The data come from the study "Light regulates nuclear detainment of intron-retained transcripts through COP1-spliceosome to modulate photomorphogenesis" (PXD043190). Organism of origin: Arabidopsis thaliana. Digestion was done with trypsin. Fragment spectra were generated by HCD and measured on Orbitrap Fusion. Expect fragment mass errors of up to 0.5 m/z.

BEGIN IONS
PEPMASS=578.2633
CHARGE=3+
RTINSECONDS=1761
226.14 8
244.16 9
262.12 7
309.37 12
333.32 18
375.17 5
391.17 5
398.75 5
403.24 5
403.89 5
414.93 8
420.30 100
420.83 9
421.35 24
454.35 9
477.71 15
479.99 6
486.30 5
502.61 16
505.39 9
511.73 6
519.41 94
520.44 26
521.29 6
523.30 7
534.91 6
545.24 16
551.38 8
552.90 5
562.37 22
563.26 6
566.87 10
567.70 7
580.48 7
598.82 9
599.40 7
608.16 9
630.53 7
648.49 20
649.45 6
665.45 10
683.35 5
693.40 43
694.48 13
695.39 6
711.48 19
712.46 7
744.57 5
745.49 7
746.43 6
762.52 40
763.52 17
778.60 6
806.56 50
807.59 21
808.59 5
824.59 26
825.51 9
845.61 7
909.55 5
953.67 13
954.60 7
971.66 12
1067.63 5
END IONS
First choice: EGAQHGMLM[Oxidation]NEVSGTR (99%)
Precursor mass error: +0.7 ppm
Bond coverage: 9 of 15
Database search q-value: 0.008
Residues the ladder does not order: E1-H5, G14-R16
Ion assignments: 333.32 (y3), 420.30 (y4), 486.30 (b9^2+), 505.39 (b5-H2O), 519.41 (y5), 520.44 (y5 iso1), 523.30 (b5), 562.37 (b6-H2O), 580.48 (b6), 608.16 (b11^2+), 630.53 (y6-H2O), 648.49 (y6), 649.45 (y6 iso1), 665.45 (y12-H2O^2+), 693.40 (b7-H2O), 694.48 (b7-H2O iso1), 711.48 (b7), 712.46 (b7 iso1), 744.57 (y7-H2O), 745.49 (y7-NH3), 762.52 (y7), 763.52 (y7 iso1), 806.56 (b8-H2O), 807.59 (b8-H2O iso1), 824.59 (b8), 825.51 (b8 iso1), 909.55 (y8), 971.66 (b9), 1067.63 (b10-H2O)